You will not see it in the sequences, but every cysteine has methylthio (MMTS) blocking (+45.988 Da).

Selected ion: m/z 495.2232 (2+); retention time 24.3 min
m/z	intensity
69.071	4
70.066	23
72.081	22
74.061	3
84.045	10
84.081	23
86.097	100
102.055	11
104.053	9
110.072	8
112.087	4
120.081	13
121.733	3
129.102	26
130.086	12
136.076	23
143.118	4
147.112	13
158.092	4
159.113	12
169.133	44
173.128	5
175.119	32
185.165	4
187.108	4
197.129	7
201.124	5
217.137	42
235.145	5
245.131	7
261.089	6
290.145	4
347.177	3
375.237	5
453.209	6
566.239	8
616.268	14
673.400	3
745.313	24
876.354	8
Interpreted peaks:
  175.119 y1 +R
  290.145 y2 +D
  453.209 y3 +Y
  616.268 y4 +Y
  745.313 y5 +E
  876.354 y6 +M
  245.131 b2 +IM
  158.092 y1-NH3
  217.137 a2
  261.089 internal-ME
  84.045 immonium E-H2O
  86.097 immonium L/I
  102.055 immonium E
  104.053 immonium M
  112.087 immonium R-NH3
  136.076 immonium Y
Putative peptide: IMEYYDR [0.99]
Chemical formula: C44H64N10O14S | Calculated monoisotopic mass: 988.4324 Da | Share of listed intensity explained: 54% | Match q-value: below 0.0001 | Protein's organism: Diaphorina citri | Neutral mass: 988.432 Da | Order not fixed by the main ion series: none

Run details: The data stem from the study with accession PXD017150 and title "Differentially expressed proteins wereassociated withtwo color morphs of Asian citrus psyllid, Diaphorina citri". Sample source (organism): Diaphorina citri. The digestion used trypsin. Mass spectrometer: Q Exactive.